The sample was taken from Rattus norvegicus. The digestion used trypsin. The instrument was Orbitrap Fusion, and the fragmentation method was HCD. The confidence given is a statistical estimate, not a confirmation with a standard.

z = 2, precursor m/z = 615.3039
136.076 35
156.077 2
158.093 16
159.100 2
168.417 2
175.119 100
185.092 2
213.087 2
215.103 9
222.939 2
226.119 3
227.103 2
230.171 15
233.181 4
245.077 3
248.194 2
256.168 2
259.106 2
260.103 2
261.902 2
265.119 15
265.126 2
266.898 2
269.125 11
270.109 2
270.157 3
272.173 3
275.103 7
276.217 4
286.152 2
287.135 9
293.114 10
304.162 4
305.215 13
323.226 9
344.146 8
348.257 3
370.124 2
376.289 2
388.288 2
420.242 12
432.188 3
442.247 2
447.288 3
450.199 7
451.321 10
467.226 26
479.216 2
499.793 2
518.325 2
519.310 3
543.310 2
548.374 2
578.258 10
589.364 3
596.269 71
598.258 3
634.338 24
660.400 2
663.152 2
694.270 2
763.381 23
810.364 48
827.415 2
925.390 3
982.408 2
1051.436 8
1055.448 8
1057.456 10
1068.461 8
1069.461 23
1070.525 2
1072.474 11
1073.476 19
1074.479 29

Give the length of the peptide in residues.
7 residues.

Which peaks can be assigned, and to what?
175.119	y1 +R
304.162	y2 +E
467.226	y3 +Y
596.269	y4 +E
810.364	y6 +VD
420.242	b1 +[+304.2071]-D
519.310	b2 +V
634.338	b3 +D
763.381	b4 +E
158.093	y1-NH3
286.152	y2-H2O
287.135	y2-NH3
450.199	y3-NH3
578.258	y4-H2O
694.270	y5-NH3
215.103	int. VD
245.077	int. DE
265.119	int. EY-CO
275.103	int. EY-H2O
293.114	int. EY
344.146	int. VDE
136.076	imm. Y
305.215	tag ion

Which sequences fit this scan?
[+304.2071]-DVDEYER
Est. probability: 98%